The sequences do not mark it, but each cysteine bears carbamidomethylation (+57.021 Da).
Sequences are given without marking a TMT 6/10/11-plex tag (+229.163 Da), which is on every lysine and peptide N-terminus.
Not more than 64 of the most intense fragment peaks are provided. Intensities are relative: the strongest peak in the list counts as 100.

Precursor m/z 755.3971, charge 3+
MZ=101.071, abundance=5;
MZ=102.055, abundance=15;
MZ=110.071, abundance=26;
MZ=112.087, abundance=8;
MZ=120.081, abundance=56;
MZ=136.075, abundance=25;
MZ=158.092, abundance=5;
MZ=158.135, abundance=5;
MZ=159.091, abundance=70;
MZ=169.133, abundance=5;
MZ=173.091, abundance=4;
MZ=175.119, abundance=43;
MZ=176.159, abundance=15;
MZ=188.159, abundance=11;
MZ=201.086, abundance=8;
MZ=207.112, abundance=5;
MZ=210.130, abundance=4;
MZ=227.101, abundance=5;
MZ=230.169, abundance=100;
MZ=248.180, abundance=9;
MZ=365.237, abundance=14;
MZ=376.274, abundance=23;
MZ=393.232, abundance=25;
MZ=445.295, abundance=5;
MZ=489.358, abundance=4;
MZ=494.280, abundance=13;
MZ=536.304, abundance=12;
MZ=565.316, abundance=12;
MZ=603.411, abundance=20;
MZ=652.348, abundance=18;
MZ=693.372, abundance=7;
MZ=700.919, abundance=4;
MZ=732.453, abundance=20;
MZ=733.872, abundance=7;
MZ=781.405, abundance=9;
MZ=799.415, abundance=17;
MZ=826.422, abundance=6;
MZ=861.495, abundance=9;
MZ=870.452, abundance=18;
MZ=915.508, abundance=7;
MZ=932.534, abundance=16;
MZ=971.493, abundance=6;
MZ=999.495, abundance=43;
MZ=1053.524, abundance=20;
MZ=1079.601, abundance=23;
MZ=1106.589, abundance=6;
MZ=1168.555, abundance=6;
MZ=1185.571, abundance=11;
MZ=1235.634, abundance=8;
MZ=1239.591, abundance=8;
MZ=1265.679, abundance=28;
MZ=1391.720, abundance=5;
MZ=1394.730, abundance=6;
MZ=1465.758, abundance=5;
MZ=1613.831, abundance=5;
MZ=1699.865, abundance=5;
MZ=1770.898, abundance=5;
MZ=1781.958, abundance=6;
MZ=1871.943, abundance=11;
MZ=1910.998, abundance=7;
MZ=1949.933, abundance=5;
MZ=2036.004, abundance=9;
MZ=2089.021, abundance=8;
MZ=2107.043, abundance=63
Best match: YTASFAEWFAEEAKR
Assignment confidence: firm
Other candidates: none in contention
Modified residues: only the fixed ones; Formula: C100[13C]8H156N22[15N]2O29; Error: +0.7 ppm; Intensity explained: 68%; Bonds covered: 13 of 14; Neutral mass: 2263.169 Da
Peak assignments: 230.17 is intact tag; 159.09 is immonium W; 120.08 is immonium F; 999.50 is b7; 175.12 is y1; 1265.68 is y8; 136.08 is immonium Y; 393.23 is b1; 1079.60 is y7; 603.41 is y3; 732.45 is y4; 870.45 is b6; 652.35 is b4; 799.42 is b5; 932.53 is y6; 102.06 is immonium E; 365.24 is a1; 494.28 is b2; 565.32 is b3; 1185.57 is b8; 1871.94 is y14; 861.50 is y5; 781.41 is b5-H2O; 112.09 is immonium R-NH3; 201.09 is internal AE; 915.51 is y6-NH3; 1394.73 is y9; 1699.87 is y12; 1465.76 is y10; 1770.90 is y13; 158.09 is y1-NH3; 173.09 is internal TA

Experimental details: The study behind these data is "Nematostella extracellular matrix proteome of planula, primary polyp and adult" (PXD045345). The origin of the sample is Nematostella vectensis. Sample conditions: material: decellularized mesoglea (extracellular matrix). For digestion, trypsin was used. Instrument used: Q Exactive.